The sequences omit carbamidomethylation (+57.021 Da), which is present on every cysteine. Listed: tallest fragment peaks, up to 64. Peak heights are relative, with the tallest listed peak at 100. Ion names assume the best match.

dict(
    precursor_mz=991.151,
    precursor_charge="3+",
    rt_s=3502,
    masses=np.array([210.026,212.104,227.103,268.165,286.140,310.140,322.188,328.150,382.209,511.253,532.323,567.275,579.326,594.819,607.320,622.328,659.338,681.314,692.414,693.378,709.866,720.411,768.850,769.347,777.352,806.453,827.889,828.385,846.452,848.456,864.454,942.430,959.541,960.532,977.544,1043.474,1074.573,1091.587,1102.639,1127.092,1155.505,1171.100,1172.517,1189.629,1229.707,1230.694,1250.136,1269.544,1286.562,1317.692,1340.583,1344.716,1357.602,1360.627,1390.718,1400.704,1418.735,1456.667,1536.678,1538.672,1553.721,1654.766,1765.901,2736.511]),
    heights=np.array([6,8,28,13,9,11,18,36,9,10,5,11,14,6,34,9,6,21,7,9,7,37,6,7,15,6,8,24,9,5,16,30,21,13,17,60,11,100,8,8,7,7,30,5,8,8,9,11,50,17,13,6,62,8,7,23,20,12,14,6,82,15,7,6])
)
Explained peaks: y2 322.19 | y4 567.28 | y5 681.31 | y6 828.39 | y7 942.43 | y8 1043.47 | y9 1172.52 | y10 1286.56 | y11 1357.60 | y12 1456.67 | y13 1553.72 | y14 1654.77 | y14^2 827.89 | b3 286.14 | b6 607.32 | b7 720.41 | b9 864.45 | b10 977.54 | b11 1091.59 | b12^2 594.82 | b13 1317.69 | b13^2 659.34 | b14 1418.74 | b14^2 709.87 | y9-NH3 1155.51 | y10-NH3 1269.54 | y11-NH3 1340.58 | y13-NH3 1536.68 | y13-NH3^2 768.85 | b9-H2O 846.45 | b10-H2O 959.54 | b11-NH3 1074.57 | b14-H2O 1400.70 | a6 579.33 | a7 692.41 | NP internal 212.10 | PE internal 227.10 | PVA internal 268.17 | PET-H2O internal 310.14 | PET internal 328.15 | PVAN internal 382.21 | PVANE internal 511.25 | y13-NH3^2 13C 769.35
Assignment: GDILAHIGSINPETPVANETNFNNMFR
Probability correct: 0.99
Other possibilities: none in contention
Modified residues: none
Calculated monoisotopic mass: 2970.4294 Da
Intensity explained: 86%
Bond coverage: 19 of 26
Species: Gibberella zeae
Measured neutral mass: 2970.431 Da

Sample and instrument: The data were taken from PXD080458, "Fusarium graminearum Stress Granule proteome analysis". Organism(s): Fusarium graminearum. Sample conditions: extract: stress granule-enriched fraction. Cleavage enzyme: trypsin. Instrument: Q Exactive.